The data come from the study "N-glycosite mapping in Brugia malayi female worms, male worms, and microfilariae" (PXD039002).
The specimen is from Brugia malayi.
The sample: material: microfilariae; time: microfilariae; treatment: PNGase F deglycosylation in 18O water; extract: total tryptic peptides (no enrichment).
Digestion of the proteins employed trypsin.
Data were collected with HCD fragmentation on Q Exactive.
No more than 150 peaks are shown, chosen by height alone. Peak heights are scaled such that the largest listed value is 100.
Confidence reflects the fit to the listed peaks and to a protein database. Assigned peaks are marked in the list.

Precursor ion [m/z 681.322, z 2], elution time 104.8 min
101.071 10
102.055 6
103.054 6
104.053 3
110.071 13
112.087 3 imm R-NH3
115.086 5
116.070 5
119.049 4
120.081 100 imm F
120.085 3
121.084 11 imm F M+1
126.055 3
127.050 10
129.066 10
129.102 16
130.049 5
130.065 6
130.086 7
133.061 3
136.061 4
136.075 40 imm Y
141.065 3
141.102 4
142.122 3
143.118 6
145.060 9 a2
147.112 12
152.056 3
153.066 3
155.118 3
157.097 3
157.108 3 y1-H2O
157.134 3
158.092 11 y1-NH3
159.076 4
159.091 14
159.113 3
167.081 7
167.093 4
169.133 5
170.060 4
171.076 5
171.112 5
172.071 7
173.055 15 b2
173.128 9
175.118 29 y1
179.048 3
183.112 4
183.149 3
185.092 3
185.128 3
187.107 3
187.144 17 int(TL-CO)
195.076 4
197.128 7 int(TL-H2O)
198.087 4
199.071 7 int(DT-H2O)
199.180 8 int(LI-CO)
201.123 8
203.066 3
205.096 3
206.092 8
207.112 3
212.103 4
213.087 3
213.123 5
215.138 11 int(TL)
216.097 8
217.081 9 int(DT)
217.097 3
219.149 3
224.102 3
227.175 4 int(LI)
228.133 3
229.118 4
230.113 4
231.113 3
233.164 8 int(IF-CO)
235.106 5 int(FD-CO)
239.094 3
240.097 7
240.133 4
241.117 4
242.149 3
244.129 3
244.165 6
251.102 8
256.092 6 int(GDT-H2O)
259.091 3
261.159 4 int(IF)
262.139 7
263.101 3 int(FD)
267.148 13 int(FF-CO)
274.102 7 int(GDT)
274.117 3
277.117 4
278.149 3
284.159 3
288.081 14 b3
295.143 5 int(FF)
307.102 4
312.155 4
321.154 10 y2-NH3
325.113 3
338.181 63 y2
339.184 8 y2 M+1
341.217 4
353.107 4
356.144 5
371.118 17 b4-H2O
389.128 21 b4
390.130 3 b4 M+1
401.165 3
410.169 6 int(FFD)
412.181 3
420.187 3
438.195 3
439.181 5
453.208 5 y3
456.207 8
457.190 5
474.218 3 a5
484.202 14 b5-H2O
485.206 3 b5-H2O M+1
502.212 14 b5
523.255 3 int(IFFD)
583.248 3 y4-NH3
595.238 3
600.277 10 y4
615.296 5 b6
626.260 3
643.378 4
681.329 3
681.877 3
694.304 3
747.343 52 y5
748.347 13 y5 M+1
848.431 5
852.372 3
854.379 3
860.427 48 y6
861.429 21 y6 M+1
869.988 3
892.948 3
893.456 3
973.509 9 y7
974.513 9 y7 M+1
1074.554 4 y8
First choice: DGDTLIFFDYR - very high
PTMs: none | Molecular formula: C63H88N14O20 | Calculated monoisotopic mass: 1360.6299 Da | Share of listed intensity explained: 60% | Bonds covered: 9 of 10 | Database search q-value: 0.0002 | Measured neutral mass: 1360.629 Da | Order not fixed by the main ion series: D1-G2